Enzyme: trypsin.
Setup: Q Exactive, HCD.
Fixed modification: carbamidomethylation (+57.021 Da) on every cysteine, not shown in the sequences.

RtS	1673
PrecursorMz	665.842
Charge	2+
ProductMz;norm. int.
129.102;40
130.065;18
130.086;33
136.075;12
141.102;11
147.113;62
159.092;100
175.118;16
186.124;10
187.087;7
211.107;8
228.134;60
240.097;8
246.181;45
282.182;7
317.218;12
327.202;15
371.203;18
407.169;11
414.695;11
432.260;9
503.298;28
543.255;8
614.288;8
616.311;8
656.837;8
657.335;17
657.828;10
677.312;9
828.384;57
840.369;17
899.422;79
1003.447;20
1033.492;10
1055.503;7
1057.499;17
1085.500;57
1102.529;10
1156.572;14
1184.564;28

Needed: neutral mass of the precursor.
It is 1329.669 Da, since (m/z − 1.00728) × 2 gives that value.

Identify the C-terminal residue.
Lysine, symbol K.

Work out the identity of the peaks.
y1 +K at 147.113, y2 +V at 246.181, y3 +W at 432.260, y4 +A at 503.298, b3 +RVD at 371.203, b5 +EN at 614.288, b7 +VD at 828.384, b7^2 at 414.695, b8 +A at 899.422, b9 +W at 1085.500, b9^2 at 543.255, b10 +V at 1184.564, y1-H2O at 129.102, y1-NH3 at 130.086, y9-H2O at 1057.499, y10-H2O at 1156.572, precursor-H2O^2 at 656.837, imm(W) at 159.092

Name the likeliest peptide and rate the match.
RVDENVDAWVK
Confidence: 0.99

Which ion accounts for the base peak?
m/z 159.092 represents imm(W), namely the immonium ion of tryptophan.

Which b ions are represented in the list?
b3, b5, b7, b8, b9 and b10.

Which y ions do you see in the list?
y1, y2, y3 and y4.

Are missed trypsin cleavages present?
1; cleavage was missed after R1.